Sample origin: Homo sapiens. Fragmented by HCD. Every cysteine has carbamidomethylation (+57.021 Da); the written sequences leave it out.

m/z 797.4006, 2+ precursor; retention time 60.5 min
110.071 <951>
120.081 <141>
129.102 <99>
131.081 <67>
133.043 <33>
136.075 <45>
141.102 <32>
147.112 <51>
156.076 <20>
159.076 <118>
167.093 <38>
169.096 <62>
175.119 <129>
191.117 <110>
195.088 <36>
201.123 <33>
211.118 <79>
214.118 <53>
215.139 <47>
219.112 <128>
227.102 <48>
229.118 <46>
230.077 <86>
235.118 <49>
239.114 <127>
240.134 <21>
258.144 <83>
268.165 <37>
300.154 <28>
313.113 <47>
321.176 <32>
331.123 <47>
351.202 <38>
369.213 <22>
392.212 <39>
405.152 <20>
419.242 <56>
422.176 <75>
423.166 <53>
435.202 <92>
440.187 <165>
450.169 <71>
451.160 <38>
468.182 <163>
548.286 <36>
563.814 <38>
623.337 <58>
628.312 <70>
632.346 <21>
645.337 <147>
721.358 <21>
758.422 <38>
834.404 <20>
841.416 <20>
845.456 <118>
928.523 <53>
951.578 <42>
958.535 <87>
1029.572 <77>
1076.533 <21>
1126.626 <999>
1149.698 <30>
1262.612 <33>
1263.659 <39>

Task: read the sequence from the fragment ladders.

The precursor appears at m/z 797.4006 with charge 2+; its neutral mass is 1592.787 Da.

Reading from the C-terminal end, the y series starts at water plus a proton (19.018):
y1 175.119: +156.101 = R
y3 419.242: +244.123 = tentatively F + P, or L/I + M, order unknown
y4 548.286: +129.044 = E
y5 645.337: +97.051 = P
y6 758.422: +113.085 = L/I
y7 845.456: +87.034 = S
y8 958.535: +113.079 = L/I
y9 1029.572: +71.037 = A
y10 1126.626: +97.054 = P
The whole peptide (MH+) lies 467.17 above the last y ion, matching a stretch that the mass alone does not identify

b ions, from the N-terminus, starting at a proton (1.007):
b2 230.077: +229.070 = tentatively D + N, order unknown
b3 331.123: +101.046 = T
b4 468.182: +137.059 = H

Combined: (229.070 Da)THPALSLPE(244.123 Da)R. These steps give only the mass of each gap. L is written for L/I.

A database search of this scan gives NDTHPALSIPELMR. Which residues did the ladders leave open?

ND weighs 229.070, for the gap of 229.070.
LM weighs 244.125, for the gap of 244.123.
The whole peptide comes to 1592.798 Da, against 1592.787 measured.

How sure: almost certain
Matched peaks: y1 = 175.119 | y3 = 419.242 | y4 = 548.286 | y5 = 645.337 | y6 = 758.422 | y7 = 845.456 | y8 = 958.535 | y9 = 1029.572 | y10 = 1126.626 | y10++ = 563.814 | y11++ = 632.346 | b2 = 230.077 | b3 = 331.123 | b4 = 468.182 | y5-NH3 = 628.312 | y11-H2O++ = 623.337 | b3-H2O = 313.113 | b4-H2O = 450.169 | b4-NH3 = 451.160 | a4 = 440.187 | internal PA-CO = 141.102 | internal PA = 169.096 | internal LS = 201.123 | internal TH-CO = 211.118 | internal PE = 227.102 | internal HP = 235.118 | internal TH = 239.114 | internal PALS = 369.213 | imm(H) = 110.071